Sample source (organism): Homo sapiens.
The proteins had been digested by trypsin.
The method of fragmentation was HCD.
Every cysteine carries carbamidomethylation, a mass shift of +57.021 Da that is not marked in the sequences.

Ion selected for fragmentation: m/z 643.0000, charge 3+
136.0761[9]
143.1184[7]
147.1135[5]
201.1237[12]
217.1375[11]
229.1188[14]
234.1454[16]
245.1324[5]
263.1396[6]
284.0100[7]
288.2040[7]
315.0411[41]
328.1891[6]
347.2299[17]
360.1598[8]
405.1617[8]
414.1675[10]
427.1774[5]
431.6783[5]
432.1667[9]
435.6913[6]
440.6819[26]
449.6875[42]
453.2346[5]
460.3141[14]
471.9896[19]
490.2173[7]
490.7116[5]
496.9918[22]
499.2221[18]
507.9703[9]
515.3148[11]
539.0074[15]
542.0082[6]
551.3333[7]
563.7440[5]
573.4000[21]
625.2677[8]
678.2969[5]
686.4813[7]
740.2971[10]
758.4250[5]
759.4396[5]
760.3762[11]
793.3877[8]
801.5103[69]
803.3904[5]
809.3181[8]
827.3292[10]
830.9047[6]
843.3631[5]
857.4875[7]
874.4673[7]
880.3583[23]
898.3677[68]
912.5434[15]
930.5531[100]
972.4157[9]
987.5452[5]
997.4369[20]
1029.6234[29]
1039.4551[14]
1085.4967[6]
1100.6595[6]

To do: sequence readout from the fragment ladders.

The precursor m/z of 643.0000 at charge 3+ translates to a neutral mass of 1925.978 Da.

y ions: C-terminus first, starting mass water plus a proton (19.018):
y1 147.1135: +128.0957 = K
y2 234.1454: +87.0319 = S
y3 347.2299: +113.0845 = L/I
y4 460.3141: +113.0842 = L/I
y5 573.4000: +113.0859 = L/I
y6 686.4813: +113.0813 = L/I
y7 801.5103: +115.0290 = possibly D
y8 930.5531: +129.0428 = E
y9 1029.6234: +99.0703 = V
y10 1100.6595: +71.0361 = A
Intact peptide (MH+) less the final y ion: 826.33 = residues left unassigned

b series, read from the N-terminus, starting from a proton (1.007):
b(n) 625.2677: +624.2604 = residues left unassigned
b(n) 740.2971: +115.0294 = D
b(n) 827.3292: +87.0321 = S
b(n) 898.3677: +71.0385 = A
b(n) 997.4369: +99.0692 = V

Sequence with mass gaps: [624.2604]DSAVE[115.0290]LLLLSK. Each L may be isoleucine.

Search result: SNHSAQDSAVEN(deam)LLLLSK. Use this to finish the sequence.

624.2604 = SNHSAQ (calculated 624.262)
115.0290 = N(deam) (calculated 115.027)
The peptide's calculated mass is 1925.969 Da.

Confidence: 99%
Ion assignments: 147.1135 y1 | 201.1237 int(LS) | 229.1188 int(VE) | 234.1454 y2 | 347.2299 y3 | 405.1617 b8-H2O²⁺ | 414.1675 b8²⁺ | 440.6819 b9-H2O²⁺ | 449.6875 b9²⁺ | 460.3141 y4 | 490.2173 b10-H2O²⁺ | 490.7116 b10-NH3²⁺ | 499.2221 b10²⁺ | 515.3148 y9²⁺ | 563.7440 b11²⁺ | 573.4000 y5 | 625.2677 b6 | 686.4813 y6 | 740.2971 b7 | 801.5103 y7 | 809.3181 b8-H2O | 827.3292 b8 | 880.3583 b9-H2O | 898.3677 b9 | 912.5434 y8-H2O | 930.5531 y8 | 997.4369 b10 | 1029.6234 y9 | 1100.6595 y10